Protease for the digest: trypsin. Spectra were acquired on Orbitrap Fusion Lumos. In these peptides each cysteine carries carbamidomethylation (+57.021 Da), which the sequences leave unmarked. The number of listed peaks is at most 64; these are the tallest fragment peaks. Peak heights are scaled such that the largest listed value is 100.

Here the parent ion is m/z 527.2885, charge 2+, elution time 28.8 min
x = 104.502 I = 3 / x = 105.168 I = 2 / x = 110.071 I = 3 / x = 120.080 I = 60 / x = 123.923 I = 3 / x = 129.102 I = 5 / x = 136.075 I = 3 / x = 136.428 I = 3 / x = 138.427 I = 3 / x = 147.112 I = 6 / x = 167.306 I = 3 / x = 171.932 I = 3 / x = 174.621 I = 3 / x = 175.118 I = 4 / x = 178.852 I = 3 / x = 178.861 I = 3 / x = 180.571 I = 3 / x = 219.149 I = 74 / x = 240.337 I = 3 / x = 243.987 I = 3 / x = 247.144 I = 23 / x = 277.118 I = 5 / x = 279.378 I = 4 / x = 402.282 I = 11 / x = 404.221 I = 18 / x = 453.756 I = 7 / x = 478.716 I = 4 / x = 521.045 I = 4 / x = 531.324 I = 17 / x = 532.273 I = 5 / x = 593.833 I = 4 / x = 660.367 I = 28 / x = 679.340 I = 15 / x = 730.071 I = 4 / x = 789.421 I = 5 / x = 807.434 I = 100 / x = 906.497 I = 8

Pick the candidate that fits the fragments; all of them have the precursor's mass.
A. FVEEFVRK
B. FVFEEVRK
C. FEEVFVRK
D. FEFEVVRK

B
Matching b and y ions: 7 for A, 9 for B, 5 for C and 5 for D.

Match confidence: 99%
Annotated peaks: 807.434 -> y6+, 219.149 -> a2+, 120.080 -> Imm-F, 660.367 -> y5+, 247.144 -> b2+, 404.221 -> y6++, 531.324 -> y4+, 402.282 -> y3+, 906.497 -> y7+, 453.756 -> y7++, 147.112 -> y1+, 789.421 -> y6-H2O+, 129.102 -> y1-H2O+, 277.118 -> internal FE